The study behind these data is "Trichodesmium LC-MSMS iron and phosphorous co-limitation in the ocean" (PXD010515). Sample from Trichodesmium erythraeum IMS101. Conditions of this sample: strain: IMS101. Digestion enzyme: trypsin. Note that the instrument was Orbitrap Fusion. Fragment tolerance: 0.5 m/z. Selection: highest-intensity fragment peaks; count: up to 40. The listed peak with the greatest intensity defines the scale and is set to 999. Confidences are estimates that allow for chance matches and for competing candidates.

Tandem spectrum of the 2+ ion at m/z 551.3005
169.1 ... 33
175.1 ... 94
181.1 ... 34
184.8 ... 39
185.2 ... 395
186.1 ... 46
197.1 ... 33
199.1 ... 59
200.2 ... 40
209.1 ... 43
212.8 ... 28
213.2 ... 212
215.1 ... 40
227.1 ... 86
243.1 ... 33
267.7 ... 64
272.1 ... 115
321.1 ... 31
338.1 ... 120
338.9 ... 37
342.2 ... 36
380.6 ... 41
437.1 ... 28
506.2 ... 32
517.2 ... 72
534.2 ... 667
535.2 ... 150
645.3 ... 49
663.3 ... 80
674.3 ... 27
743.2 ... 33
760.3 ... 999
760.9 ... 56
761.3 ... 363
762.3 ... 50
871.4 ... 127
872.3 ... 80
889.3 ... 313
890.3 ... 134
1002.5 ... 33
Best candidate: VIEPEPVYR
Reliability: very strong, 99%
Modified residues: none
Molecular formula: C51H80N12O15
Share of listed intensity explained: 74%
Bond coverage: 8 of 8
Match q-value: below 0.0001
Species: Trichodesmium erythraeum
Observed mass: 1100.586 Da
Order not fixed by the main ion series: none
Labelled peaks: y1 +R (175.1), y2 +Y (338.1), y3 +V (437.1), y4 +P (534.2), y4(2+) (267.7), y5 +E (663.3), y6 +P (760.3), y6(2+) (380.6), y7 +E (889.3), y8 +I (1002.5), b2 +VI (213.2), b3 +E (342.2), y2-NH3 (321.1), y4-NH3 (517.2), y5-H2O (645.3), y6-NH3 (743.2), y7-H2O (871.4), a2 (185.2), y4 isotope (535.2), y7 isotope (890.3)